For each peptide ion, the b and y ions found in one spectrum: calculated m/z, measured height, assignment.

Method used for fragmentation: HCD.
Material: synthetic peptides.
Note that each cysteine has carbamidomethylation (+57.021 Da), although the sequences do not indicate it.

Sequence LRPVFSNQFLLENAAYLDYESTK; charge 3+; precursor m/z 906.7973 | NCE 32
* mz: 147.1128; intensity: 12; ion: y1
* mz: 248.1605; intensity: 10; ion: y2
* mz: 270.1924; intensity: 17; ion: b2
* mz: 335.1925; intensity: 29; ion: y3
* mz: 464.2351; intensity: 17; ion: y4
* mz: 466.3136; intensity: 12; ion: b4
* mz: 471.7614; intensity: 31; ion: b8++
* mz: 545.2957; intensity: 45; ion: b9++
* mz: 601.8376; intensity: 36; ion: b10++
* mz: 613.3820; intensity: 13; ion: b5
* mz: 627.2985; intensity: 28; ion: y5
* mz: 658.3797; intensity: 21; ion: b11++
* mz: 700.4141; intensity: 9; ion: b6
* mz: 742.3254; intensity: 46; ion: y6
* mz: 814.4570; intensity: 12; ion: b7
* mz: 815.4410; intensity: 45; ion: b14++
* mz: 855.4094; intensity: 53; ion: y7
* mz: 942.5156; intensity: 52; ion: b8
* mz: 1018.4728; intensity: 76; ion: y8
* mz: 1089.5099; intensity: 100; ion: y9
* mz: 1160.5470; intensity: 23; ion: y10
* mz: 1202.6681; intensity: 54; ion: b10
* mz: 1274.5900; intensity: 34; ion: y11
* mz: 1315.7521; intensity: 25; ion: b11
* mz: 1403.6326; intensity: 27; ion: y12
* mz: 1444.7947; intensity: 9; ion: b12
* mz: 1516.7166; intensity: 22; ion: y13

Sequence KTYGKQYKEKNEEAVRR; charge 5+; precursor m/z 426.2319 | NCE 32
* mz: 175.1190; intensity: 37; ion: y1
* mz: 251.1664; intensity: 32; ion: y4++
* mz: 315.6877; intensity: 29; ion: y5++
* mz: 334.5211; intensity: 12; ion: y8+++
* mz: 377.5353; intensity: 4; ion: y9+++
* mz: 380.2090; intensity: 32; ion: y6++
* mz: 420.2336; intensity: 25; ion: y10+++
* mz: 437.2305; intensity: 57; ion: y7++
* mz: 450.2347; intensity: 9; ion: b4
* mz: 474.5880; intensity: 34; ion: y11+++
* mz: 501.2780; intensity: 62; ion: y8++
* mz: 517.2742; intensity: 13; ion: y12+++
* mz: 559.9725; intensity: 9; ion: y13+++
* mz: 565.7993; intensity: 65; ion: y9++
* mz: 578.3297; intensity: 6; ion: b5
* mz: 578.9797; intensity: 100; ion: y14+++
* mz: 629.8467; intensity: 32; ion: y10++
* mz: 633.3342; intensity: 40; ion: y15+++
* mz: 711.3784; intensity: 35; ion: y11++
* mz: 775.4077; intensity: 24; ion: y12++

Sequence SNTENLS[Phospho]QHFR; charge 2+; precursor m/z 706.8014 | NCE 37
* mz: 175.1190; intensity: 52; ion: y1
* mz: 202.0822; intensity: 100; ion: b2
* mz: 303.1299; intensity: 26; ion: b3
* mz: 322.1874; intensity: 56; ion: y2
* mz: 459.2463; intensity: 51; ion: y3
* mz: 587.3049; intensity: 35; ion: y4

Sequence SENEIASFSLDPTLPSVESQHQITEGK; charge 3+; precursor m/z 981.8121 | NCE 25
* mz: 217.0819; intensity: 7; ion: b2
* mz: 331.1248; intensity: 7; ion: b3
* mz: 434.2245; intensity: 7; ion: y4
* mz: 460.1674; intensity: 46; ion: b4
* mz: 547.3086; intensity: 2; ion: y5
* mz: 573.2515; intensity: 27; ion: b5
* mz: 644.2886; intensity: 14; ion: b6
* mz: 720.3599; intensity: 34; ion: y13++
* mz: 731.3206; intensity: 7; ion: b7
* mz: 776.9019; intensity: 5; ion: y14++
* mz: 812.4261; intensity: 2; ion: y7
* mz: 875.9521; intensity: 100; ion: y16++
* mz: 878.3890; intensity: 9; ion: b8
* mz: 933.4656; intensity: 32; ion: y17++
* mz: 965.4211; intensity: 5; ion: b9
* mz: 990.0076; intensity: 27; ion: y18++
* mz: 1027.5167; intensity: 5; ion: y9
* mz: 1033.5237; intensity: 64; ion: y19++
* mz: 1107.0579; intensity: 39; ion: y20++
* mz: 1150.5739; intensity: 64; ion: y21++
* mz: 1156.5593; intensity: 7; ion: y10
* mz: 1186.0924; intensity: 98; ion: y22++
* mz: 1193.5321; intensity: 4; ion: b11
* mz: 1242.6345; intensity: 20; ion: y23++
* mz: 1342.6598; intensity: 2; ion: y12
* mz: 1439.7125; intensity: 45; ion: y13
* mz: 1750.8970; intensity: 5; ion: y16

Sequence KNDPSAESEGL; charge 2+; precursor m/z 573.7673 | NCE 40
* mz: 132.1019; intensity: 88; ion: y1
* mz: 189.1234; intensity: 100; ion: y2
* mz: 243.1452; intensity: 8; ion: b2
* mz: 318.1660; intensity: 3; ion: y3
* mz: 358.1721; intensity: 42; ion: b3
* mz: 405.1980; intensity: 3; ion: y4
* mz: 415.1880; intensity: 3; ion: b8++
* mz: 455.2249; intensity: 1; ion: b4
* mz: 542.2569; intensity: 10; ion: b5
* mz: 613.2940; intensity: 19; ion: b6
* mz: 742.3366; intensity: 19; ion: b7
* mz: 789.3625; intensity: 2; ion: y8
* mz: 829.3687; intensity: 9; ion: b8
* mz: 958.4113; intensity: 6; ion: b9
* mz: 1015.4327; intensity: 5; ion: b10

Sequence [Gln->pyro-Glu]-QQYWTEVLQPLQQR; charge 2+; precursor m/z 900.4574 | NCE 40
* mz: 175.1190; intensity: 26; ion: y1
* mz: 240.0979; intensity: 29; ion: b2
* mz: 303.1775; intensity: 11; ion: y2
* mz: 403.1612; intensity: 48; ion: b3
* mz: 431.2361; intensity: 7; ion: y3
* mz: 544.3202; intensity: 5; ion: y4
* mz: 589.2405; intensity: 26; ion: b4
* mz: 641.3729; intensity: 100; ion: y5
* mz: 690.2882; intensity: 7; ion: b5
* mz: 769.4315; intensity: 28; ion: y6
* mz: 882.5156; intensity: 37; ion: y7
* mz: 981.5840; intensity: 16; ion: y8
* mz: 1110.6266; intensity: 14; ion: y9
* mz: 1211.6743; intensity: 19; ion: y10

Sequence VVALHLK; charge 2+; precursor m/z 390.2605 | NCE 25
* mz: 147.1128; intensity: 4; ion: y1
* mz: 199.1441; intensity: 25; ion: b2
* mz: 260.1969; intensity: 4; ion: y2
* mz: 270.1812; intensity: 3; ion: b3
* mz: 291.1921; intensity: 2; ion: y5++
* mz: 340.7263; intensity: 7; ion: y6++
* mz: 397.2558; intensity: 12; ion: y3
* mz: 510.3398; intensity: 8; ion: y4
* mz: 520.3242; intensity: 2; ion: b5
* mz: 581.3770; intensity: 100; ion: y5
* mz: 680.4454; intensity: 28; ion: y6